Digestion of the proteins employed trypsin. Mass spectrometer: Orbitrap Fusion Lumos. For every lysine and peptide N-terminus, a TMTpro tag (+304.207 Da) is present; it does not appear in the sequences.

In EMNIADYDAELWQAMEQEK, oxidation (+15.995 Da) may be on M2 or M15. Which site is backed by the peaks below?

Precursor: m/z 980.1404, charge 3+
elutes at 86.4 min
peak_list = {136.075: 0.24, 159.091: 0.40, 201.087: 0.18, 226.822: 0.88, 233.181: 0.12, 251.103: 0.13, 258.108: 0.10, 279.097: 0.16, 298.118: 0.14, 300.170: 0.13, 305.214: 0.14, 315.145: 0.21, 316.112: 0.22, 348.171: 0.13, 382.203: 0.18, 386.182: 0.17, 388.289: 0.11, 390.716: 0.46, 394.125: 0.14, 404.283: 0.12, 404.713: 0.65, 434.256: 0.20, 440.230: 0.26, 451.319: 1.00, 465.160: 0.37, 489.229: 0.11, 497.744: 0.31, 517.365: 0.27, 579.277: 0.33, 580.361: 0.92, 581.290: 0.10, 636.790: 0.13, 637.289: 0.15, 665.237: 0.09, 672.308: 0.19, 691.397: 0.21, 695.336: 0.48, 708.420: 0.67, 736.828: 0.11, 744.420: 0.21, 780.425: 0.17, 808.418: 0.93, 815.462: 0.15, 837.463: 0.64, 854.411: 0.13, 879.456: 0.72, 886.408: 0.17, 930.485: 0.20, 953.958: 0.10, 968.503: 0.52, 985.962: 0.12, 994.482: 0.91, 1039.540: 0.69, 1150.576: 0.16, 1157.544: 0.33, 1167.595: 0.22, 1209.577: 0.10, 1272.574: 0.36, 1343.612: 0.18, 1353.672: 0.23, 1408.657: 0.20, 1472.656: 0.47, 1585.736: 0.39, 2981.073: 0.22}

Compatible with b4 at 808.418, b5 at 879.456 and b6 at 994.482: M2. Not compatible: M15. M2 carries the modification: EM[Oxidation]NIADYDAELWQAMEQEK.

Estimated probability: 99%
Fragment matches:
y1	451.32
y2	580.36
y3	708.42
y4	837.46
y5	968.50
y6	1039.54
y7	1167.60
y8	1353.67
b1	434.26
b2	581.29
b3	695.34
b4	808.42
b5	879.46
b6	994.48
b7	1157.54
b8	1272.57
b9	1343.61
b10	1472.66
b11	1585.74
y3-NH3	691.40
y7-NH3	1150.58
b4-CH4SO	744.42
b5-CH4SO	815.46
b6-CH4SO	930.49
b10-CH4SO	1408.66
a4	780.43
internal AE	201.09
internal DY-CO	251.10
internal EQ	258.11
internal DY	279.10
internal LW	300.17
internal WQ	315.15
internal DAE	316.11
internal WQA	386.18
internal DYD	394.13
internal ADYD	465.16
immonium Y	136.08
immonium W	159.09
tag ion	305.21